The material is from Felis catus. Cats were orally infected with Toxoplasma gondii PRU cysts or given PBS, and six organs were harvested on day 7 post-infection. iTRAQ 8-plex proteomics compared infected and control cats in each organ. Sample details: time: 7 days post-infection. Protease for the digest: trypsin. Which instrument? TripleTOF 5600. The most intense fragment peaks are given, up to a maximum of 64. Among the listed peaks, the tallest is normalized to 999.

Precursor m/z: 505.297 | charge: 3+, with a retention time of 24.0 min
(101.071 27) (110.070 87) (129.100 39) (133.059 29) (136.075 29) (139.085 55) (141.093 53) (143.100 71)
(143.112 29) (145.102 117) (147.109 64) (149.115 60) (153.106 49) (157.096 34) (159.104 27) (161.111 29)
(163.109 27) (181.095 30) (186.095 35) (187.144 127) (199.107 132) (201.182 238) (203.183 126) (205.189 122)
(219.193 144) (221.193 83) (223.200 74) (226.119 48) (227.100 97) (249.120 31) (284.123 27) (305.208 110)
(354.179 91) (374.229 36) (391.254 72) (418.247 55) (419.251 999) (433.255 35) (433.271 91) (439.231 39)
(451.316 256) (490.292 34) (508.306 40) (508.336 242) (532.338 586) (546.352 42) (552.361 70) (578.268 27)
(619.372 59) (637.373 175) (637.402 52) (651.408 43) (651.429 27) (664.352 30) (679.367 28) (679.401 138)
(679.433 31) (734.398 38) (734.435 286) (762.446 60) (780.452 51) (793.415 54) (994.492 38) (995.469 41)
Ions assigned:
y1 451.316
y2 508.336
y3 637.373
y4 734.435
y5++ 418.247
b1 419.251
b2 532.338
b3 679.401
b4 780.452
y3-H2O 619.372
b4-H2O 762.446
a1 391.254
a3 651.408
internal TP-H2O 181.095
internal TP 199.107
internal PE 227.100
internal FT 249.120
internal PEG 284.123
cleaved tag 305.208
Putative IDs:
#1 (itraq8)-NIFTPEGK(itraq8), 0.99
PTMs: an iTRAQ 8-plex tag on the N-terminus and an iTRAQ 8-plex tag on K8
Formula: C55[13C]14H112N16[15N]2O19
Theoretical neutral mass: 1512.8762 Da
Intensity explained: 56%
Backbone bonds with an ion: 7 of 7
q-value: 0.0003
Protein match: Solute carrier family 25 member 20 (SLC25A20, A0ABI8AT07)
Protein's organism: Felis catus
Measured neutral mass: 1512.869 Da